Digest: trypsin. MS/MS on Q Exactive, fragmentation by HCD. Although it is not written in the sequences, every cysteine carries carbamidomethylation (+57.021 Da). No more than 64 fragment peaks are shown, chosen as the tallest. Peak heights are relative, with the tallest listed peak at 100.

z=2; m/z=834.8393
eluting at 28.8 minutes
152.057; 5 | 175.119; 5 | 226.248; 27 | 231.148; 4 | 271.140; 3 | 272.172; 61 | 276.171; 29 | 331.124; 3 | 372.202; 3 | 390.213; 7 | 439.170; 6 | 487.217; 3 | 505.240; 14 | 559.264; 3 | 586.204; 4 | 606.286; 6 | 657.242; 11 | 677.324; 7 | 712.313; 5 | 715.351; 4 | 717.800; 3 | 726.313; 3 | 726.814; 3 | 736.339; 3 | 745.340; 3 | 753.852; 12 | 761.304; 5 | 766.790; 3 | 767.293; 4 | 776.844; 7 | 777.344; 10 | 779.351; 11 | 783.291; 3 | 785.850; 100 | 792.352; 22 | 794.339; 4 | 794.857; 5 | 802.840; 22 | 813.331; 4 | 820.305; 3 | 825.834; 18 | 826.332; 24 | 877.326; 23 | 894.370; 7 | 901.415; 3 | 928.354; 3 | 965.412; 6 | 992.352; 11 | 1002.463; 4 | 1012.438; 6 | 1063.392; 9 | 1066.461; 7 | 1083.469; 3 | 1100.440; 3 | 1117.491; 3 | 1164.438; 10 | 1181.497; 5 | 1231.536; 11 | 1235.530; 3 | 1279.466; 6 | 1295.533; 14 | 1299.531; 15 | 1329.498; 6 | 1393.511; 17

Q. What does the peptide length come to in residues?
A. The peptide is 14 residues long.

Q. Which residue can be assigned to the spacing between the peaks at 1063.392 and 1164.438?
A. The gap comes to 101.046. The residue that fits is threonine (T), residue mass 101.048.

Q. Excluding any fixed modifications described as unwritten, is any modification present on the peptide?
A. Yes. Modification list: oxidation on M11 and phosphorylation on S12.

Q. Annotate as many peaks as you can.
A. y1 at 175.12 | y2 at 272.17 | y3 at 439.17 | y4 at 586.20 | y5 at 657.24 | y6 at 820.31 | y7 at 877.33 | y8 at 992.35 | y9 at 1063.39 | y10 at 1164.44 | y11 at 1279.47 | y12 at 1393.51 | y13(2+) at 761.30 | b2 at 276.17 | b3 at 390.21 | b4 at 505.24 | b5 at 606.29 | b6 at 677.32 | b7 at 792.35 | b9 at 1012.44 | b10 at 1083.47 | y5-H3PO4 at 559.26 | y7-H3PO4 at 779.35 | y7-CH4SO at 813.33 | y8-H3PO4 at 894.37 | y8-CH4SO at 928.35 | y9-H3PO4 at 965.41 | y10-CH4SO at 1100.44 | y11-H3PO4 at 1181.50 | y12-H3PO4 at 1295.53 | y13-H3PO4(2+) at 712.31 | b3-H2O at 372.20 | b12-H3PO4 at 1299.53 | p-H3PO4(2+) at 785.85 | p-CH4SO(2+) at 802.84 | p-H2O(2+) at 825.83 | p-NH3(2+) at 826.33 | int. NDT at 331.12

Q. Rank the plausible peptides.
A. FKNDTADGYAM[+15.9949]S[+79.9663]PR
Est. probability: 0.99
Next best: -

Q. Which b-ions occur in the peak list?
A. b2, b3, b4, b5, b6, b7, b9 and b10.

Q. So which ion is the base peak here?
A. For m/z 785.850, the assignment is p-H3PO4(2+): the whole peptide after loss of phosphoric acid.